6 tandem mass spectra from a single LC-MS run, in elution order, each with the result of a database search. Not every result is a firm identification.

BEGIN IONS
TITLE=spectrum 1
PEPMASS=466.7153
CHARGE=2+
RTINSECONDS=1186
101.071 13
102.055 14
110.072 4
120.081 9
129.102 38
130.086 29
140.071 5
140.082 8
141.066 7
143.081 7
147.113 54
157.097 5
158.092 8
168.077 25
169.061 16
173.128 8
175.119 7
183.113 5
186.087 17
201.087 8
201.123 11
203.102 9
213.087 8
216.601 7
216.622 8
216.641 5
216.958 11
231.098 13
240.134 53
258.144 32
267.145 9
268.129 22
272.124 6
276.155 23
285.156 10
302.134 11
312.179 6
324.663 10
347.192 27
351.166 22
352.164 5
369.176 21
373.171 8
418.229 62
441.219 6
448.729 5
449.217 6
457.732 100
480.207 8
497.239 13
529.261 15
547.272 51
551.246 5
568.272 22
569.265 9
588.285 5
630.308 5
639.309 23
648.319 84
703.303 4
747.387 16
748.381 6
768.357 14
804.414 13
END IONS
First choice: QTDFEHR (confidence 0.90)
Theoretical neutral mass: 931.4148 Da | Bonds covered: 5 of 6 | Measured neutral mass: 931.416 Da
Peak annotations: a1 at 101.071 | immonium E at 102.055 | immonium H at 110.072 | immonium F at 120.081 | y1-NH3 at 158.092 | y1 at 175.119 | b2-NH3 at 213.087 | y2 at 312.179 | y5++ at 352.164 | y3 at 441.219 | y4 at 588.285 | y5 at 703.303

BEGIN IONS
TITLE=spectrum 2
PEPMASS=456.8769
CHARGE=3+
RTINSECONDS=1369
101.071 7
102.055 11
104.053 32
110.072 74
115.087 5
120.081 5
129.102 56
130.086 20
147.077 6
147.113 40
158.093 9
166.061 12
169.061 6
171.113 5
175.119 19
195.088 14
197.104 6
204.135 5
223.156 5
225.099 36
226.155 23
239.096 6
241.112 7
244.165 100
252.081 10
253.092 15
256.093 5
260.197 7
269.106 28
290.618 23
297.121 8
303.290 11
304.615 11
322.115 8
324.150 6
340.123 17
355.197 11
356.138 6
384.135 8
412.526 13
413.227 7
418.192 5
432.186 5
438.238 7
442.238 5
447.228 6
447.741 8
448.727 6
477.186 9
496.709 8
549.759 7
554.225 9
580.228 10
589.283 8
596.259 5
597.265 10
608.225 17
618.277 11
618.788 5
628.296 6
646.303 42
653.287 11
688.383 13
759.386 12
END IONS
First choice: EESSYSDIPDVK (confidence 0.60)
Measured neutral mass: 1367.609 Da
Peak annotations: a1 at 102.055 | y1-H2O at 129.102 | y1-NH3 at 130.086 | y1 at 147.113

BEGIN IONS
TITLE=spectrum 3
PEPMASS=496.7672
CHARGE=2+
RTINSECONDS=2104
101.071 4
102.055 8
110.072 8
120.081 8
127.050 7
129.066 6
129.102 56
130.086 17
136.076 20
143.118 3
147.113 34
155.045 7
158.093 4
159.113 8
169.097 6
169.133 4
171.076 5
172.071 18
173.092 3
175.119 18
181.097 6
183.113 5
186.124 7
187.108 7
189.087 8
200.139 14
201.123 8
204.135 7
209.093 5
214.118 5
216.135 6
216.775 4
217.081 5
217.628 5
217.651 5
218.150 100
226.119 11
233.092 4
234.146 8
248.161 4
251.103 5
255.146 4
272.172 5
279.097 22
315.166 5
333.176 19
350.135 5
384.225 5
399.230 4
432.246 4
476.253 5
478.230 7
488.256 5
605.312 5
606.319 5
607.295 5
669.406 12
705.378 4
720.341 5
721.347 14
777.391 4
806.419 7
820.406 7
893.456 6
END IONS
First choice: VSTSSVVEGK (confidence 0.99)
Theoretical neutral mass: 991.5186 Da | Bonds covered: 7 of 9 | Measured neutral mass: 991.520 Da
Peak annotations: immonium E at 102.055 | y1-H2O at 129.102 | y1-NH3 at 130.086 | y1 at 147.113 | a2 at 159.113 | b2-H2O at 169.097 | y2-H2O at 186.124 | b2 at 187.108 | y2 at 204.135 | y3-H2O at 315.166 | y3 at 333.176 | y4 at 432.246 | parent-NH3++ at 488.256 | y7 at 705.378 | y8 at 806.419 | y9 at 893.456

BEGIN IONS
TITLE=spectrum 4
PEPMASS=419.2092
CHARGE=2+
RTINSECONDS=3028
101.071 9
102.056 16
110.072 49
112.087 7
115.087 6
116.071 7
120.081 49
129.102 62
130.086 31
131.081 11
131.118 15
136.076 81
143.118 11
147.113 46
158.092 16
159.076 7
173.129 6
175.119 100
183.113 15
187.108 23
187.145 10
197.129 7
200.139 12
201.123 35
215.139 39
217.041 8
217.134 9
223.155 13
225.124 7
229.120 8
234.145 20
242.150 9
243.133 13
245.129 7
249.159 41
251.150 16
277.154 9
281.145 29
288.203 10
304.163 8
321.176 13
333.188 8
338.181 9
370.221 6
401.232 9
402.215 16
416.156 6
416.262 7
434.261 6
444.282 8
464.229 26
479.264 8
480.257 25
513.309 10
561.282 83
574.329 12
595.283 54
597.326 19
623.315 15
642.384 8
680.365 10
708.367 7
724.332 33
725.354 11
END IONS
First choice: LEDFTGR (confidence 0.99)
Theoretical neutral mass: 836.4028 Da | Bonds covered: 5 of 6 | Measured neutral mass: 836.404 Da
Peak annotations: immonium E at 102.056 | immonium R-NH3 at 112.087 | immonium F at 120.081 | y1-NH3 at 158.092 | y1 at 175.119 | a2 at 215.139 | b2-H2O at 225.124 | b2 at 243.133 | y3 at 333.188 | y4 at 480.257 | y5 at 595.283 | y6 at 724.332

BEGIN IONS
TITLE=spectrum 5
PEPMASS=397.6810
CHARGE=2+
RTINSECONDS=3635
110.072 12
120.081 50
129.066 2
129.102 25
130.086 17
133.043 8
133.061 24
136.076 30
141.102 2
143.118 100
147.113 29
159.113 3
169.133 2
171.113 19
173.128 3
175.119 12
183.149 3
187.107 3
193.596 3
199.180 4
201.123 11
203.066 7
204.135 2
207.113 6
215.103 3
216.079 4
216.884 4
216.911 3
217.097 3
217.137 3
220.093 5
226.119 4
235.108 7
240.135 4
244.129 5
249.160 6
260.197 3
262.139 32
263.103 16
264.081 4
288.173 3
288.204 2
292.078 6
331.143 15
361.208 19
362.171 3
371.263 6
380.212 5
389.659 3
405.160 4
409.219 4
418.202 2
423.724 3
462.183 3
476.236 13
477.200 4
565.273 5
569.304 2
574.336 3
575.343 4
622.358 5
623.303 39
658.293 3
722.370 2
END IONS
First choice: VAMC[Carbamidomethyl]ADK (confidence 0.90)
Theoretical neutral mass: 793.3462 Da | Bonds covered: 4 of 6 | Measured neutral mass: 793.347 Da
Peak annotations: y1-H2O at 129.102 | y1-NH3 at 130.086 | immonium C(cam) at 133.043 | a2 at 143.118 | y1 at 147.113 | b2 at 171.113 | y2-H2O at 244.129 | y2 at 262.139 | b4 at 462.183
Probably mixed in: AVFDVDK (2+), giving y3 at 361.208 | y4 at 476.236 | y5 at 623.303 | y6 at 722.370

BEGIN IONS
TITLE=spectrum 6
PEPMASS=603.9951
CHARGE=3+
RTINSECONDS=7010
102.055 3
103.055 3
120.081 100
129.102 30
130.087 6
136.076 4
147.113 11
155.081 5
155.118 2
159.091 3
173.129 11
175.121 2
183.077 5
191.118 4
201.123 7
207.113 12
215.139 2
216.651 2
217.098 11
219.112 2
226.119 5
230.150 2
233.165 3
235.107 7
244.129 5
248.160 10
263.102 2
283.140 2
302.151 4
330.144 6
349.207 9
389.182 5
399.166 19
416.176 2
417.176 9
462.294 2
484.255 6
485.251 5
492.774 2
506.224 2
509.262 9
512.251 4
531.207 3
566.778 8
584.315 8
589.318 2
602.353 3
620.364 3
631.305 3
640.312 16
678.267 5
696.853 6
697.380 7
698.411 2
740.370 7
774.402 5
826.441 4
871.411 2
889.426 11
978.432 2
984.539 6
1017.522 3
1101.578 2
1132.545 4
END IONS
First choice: RAAGEVLEPANLLAEEK (confidence 0.90)
Theoretical neutral mass: 1808.9632 Da | Bonds covered: 6 of 16 | Measured neutral mass: 1808.963 Da
Peak annotations: immonium E at 102.055 | y1-H2O at 129.102 | y1-NH3 at 130.087 | y1 at 147.113 | b7++ at 349.207 | y9-NH3++ at 484.255 | b5 at 485.251 | y9++ at 492.774 | b6 at 584.315 | y5 at 589.318 | b8 at 826.441 | y9 at 984.539

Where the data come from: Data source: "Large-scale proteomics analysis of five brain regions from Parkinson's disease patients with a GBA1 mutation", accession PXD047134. Sample source (organism): Homo sapiens. Sample conditions: material: brain tissue; clinical group: idiopathic Parkinson's disease. Digestion: trypsin. Instrument and fragmentation method: Q Exactive HF, HCD.